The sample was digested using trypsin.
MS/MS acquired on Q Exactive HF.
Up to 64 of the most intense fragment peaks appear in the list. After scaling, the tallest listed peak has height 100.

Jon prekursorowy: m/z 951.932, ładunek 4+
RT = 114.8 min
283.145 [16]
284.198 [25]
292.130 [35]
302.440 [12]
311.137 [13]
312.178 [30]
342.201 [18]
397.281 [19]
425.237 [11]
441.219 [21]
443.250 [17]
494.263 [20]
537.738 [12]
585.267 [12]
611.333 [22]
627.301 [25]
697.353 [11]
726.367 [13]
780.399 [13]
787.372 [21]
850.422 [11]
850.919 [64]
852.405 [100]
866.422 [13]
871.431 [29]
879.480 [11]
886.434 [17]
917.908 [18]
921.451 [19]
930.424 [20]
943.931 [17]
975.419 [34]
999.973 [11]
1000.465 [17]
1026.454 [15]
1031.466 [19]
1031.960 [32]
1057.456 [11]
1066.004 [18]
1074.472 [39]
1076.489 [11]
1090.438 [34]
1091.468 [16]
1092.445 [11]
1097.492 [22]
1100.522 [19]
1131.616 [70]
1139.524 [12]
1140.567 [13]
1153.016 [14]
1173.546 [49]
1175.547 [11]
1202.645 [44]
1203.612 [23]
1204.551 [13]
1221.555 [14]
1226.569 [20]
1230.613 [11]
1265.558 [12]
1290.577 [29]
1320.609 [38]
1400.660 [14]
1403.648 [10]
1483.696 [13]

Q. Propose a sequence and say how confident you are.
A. VKDMENLEDVFYQMIDESQSLSLC(cam)GM(ox)VWEHR
Probability: 99%

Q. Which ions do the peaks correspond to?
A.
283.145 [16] ?
284.198 [25] ?
292.130 [35] ?
302.440 [12] ?
311.137 [13] ?
312.178 [30] y2
342.201 [18] ?
397.281 [19] ?
425.237 [11] ?
441.219 [21] y3
443.250 [17] ?
494.263 [20] ?
537.738 [12] b9²⁺
585.267 [12] b5-H2O
611.333 [22] ?
627.301 [25] y4
697.353 [11] ?
726.367 [13] y5
780.399 [13] ?
787.372 [21] ?
850.422 [11] ?
850.919 [64] ?
852.405 [100] ?
866.422 [13] y7-CH4SO
871.431 [29] ?
879.480 [11] ?
886.434 [17] ?
917.908 [18] y15²⁺
921.451 [19] ?
930.424 [20] y7
943.931 [17] ?
975.419 [34] y16²⁺
999.973 [11] y17-CH4SO²⁺
1000.465 [17] ?
1026.454 [15] y8-CH4SO
1031.466 [19] ?
1031.960 [32] y17²⁺
1057.456 [11] b9-NH3
1066.004 [18] ?
1074.472 [39] b9
1076.489 [11] ?
1090.438 [34] y8
1091.468 [16] ?
1092.445 [11] ?
1097.492 [22] y18²⁺
1100.522 [19] ?
1131.616 [70] ?
1139.524 [12] ?
1140.567 [13] ?
1153.016 [14] y19-NH3²⁺
1173.546 [49] b10
1175.547 [11] ?
1202.645 [44] ?
1203.612 [23] ?
1204.551 [13] ?
1221.555 [14] ?
1226.569 [20] y10-CH4SO
1230.613 [11] ?
1265.558 [12] ?
1290.577 [29] y10
1320.609 [38] b11
1400.660 [14] ?
1403.648 [10] y11
1483.696 [13] b12

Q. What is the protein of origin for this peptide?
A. Complement factor B (CFB, P00751), residues 455 to 485.

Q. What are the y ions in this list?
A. y2, y3, y4, y5, y7, y8, y10, y11, y15, y16, y17 and y18.

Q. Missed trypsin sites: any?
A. 1 altogether: after K2.